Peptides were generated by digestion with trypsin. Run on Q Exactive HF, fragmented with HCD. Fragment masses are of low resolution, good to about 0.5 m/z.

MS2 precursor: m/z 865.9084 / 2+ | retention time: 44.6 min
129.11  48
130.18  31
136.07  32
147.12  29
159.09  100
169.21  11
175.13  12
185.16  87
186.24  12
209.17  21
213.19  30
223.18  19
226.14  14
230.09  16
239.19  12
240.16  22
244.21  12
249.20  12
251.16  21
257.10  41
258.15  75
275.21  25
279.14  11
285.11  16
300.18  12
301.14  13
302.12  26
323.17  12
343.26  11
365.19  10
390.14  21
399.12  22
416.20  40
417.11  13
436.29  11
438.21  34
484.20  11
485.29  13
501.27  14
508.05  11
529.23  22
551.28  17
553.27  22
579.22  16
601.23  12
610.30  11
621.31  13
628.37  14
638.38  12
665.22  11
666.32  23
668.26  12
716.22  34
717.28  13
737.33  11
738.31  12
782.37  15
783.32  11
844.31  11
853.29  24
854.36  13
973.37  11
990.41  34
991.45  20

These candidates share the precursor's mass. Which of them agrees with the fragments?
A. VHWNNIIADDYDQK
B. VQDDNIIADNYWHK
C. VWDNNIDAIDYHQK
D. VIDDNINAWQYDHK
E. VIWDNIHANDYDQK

Chosen: E (VIWDNIHANDYDQK).

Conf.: 0.99
What each peak is:
y1-H2O 129.11
imm. Y 136.07
y1 147.12
imm. W 159.09
a2 185.16
b2 213.19
y2-H2O 257.10
y2-NH3 258.15
y2 275.21
y3 390.14
b3 399.12
y4 553.27
b5-H2O 610.30
b5 628.37
y5 668.26
y6 782.37
y7 853.29
y7 iso1 854.36
y8-NH3 973.37
y8 990.41
y8 iso1 991.45